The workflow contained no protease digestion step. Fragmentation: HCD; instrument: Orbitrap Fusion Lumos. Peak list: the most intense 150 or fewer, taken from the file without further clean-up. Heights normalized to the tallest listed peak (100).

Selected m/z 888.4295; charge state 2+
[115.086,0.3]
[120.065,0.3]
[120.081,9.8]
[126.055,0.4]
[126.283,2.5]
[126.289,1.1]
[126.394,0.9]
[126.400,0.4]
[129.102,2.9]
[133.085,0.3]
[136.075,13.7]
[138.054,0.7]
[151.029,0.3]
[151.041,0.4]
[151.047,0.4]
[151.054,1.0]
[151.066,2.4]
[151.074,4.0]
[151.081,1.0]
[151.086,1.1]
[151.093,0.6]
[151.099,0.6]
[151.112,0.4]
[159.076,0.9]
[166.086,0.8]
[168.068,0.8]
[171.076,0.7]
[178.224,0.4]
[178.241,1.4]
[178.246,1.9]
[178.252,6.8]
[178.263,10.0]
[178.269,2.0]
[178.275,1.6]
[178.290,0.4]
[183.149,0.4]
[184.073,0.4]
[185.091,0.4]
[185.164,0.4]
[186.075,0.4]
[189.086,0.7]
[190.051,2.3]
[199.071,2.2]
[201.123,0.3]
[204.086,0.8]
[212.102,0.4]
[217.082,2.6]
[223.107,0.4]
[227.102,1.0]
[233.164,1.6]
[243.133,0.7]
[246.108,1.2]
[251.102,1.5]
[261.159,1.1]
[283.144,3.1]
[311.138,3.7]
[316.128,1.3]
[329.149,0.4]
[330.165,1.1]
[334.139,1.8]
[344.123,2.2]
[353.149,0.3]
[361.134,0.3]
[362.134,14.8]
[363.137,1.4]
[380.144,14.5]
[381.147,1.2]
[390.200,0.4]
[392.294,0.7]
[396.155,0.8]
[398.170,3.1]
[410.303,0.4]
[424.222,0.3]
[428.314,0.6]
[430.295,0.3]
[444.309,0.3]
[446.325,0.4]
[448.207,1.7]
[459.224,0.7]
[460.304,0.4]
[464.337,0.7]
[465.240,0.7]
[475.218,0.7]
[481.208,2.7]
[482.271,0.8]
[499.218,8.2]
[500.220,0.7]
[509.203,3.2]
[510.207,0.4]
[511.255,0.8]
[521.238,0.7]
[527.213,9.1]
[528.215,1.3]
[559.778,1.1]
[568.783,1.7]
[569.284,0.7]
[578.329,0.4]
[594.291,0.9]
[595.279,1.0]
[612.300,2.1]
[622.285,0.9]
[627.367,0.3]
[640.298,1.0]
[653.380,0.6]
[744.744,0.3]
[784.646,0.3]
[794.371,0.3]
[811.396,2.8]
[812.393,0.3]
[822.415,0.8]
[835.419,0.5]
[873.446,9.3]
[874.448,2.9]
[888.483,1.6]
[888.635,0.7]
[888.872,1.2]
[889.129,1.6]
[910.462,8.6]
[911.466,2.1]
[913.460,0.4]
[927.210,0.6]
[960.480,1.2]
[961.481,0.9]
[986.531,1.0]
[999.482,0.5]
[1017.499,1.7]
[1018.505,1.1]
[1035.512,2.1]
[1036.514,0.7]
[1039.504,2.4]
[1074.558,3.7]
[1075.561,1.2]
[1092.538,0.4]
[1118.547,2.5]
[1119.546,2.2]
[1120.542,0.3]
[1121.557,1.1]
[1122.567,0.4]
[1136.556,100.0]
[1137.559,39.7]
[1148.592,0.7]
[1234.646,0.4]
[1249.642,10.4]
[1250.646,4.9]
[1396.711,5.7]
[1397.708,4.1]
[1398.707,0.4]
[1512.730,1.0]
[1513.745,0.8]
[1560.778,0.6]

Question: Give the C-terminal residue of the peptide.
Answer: Threonine [T].

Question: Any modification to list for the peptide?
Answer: Nope.

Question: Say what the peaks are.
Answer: 120.065 -> y1 +T; 811.396 -> y7; 910.462 -> y8 +V; 1039.504 -> y9 +E; 1136.556 -> y10 +P; 568.783 -> y10++; 1249.642 -> y11 +I; 1396.711 -> y12 +F; 217.082 -> b2 +ES; 380.144 -> b3 +Y; 527.213 -> b4 +F; 640.298 -> b5 +I; 1121.557 -> b9; 1234.646 -> b10 +I; 1512.730 -> b12 +YD; 159.076 -> y2-H2O; 246.108 -> y3-H2O; 361.134 -> y4-H2O; 794.371 -> y7-NH3; 511.255 -> y9-H2O++; 1118.547 -> y10-H2O; 559.778 -> y10-H2O++; 199.071 -> b2-H2O; 362.134 -> b3-H2O; 509.203 -> b4-H2O; 622.285 -> b5-H2O; 189.086 -> a2; 499.218 -> a4; 612.300 -> a5; 223.107 -> SY-CO internal; 227.102 -> PE internal; 233.164 -> FI-CO internal; 251.102 -> SY internal; 261.159 -> FI internal; 283.144 -> YF-CO internal; 311.138 -> YF internal; 398.170 -> SYF internal; 424.222 -> YFI internal; 482.271 -> PEVR internal; 120.081 -> imm(F); 136.075 -> imm(Y); 363.137 -> b3-H2O isotope; 381.147 -> b3 isotope; 500.220 -> a4 isotope; 510.207 -> b4-H2O isotope; 528.215 -> b4 isotope; 569.284 -> y10++ isotope; 812.393 -> y7 isotope; 911.466 -> y8 isotope; 1119.546 -> y10-H2O isotope; 1120.542 -> y10-H2O 2nd isotope; 1122.567 -> b9 isotope; 1137.559 -> y10 isotope; 1250.646 -> y11 isotope; 1397.708 -> y12 isotope; 1398.707 -> y12 2nd isotope; 1513.745 -> b12 isotope

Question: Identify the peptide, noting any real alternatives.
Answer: ESYFIPEVRIYDSGT
ID confidence: confident

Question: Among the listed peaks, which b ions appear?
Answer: b2, b3, b4, b5, b9, b10 and b12.

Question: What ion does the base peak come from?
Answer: m/z 1136.556 corresponds to y10, i.e. the last 10 residues (PEVRIYDSGT), charge 1+.

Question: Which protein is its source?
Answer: Platelet endothelial cell adhesion molecule (PECAM1, P16284), residues 92 to 106.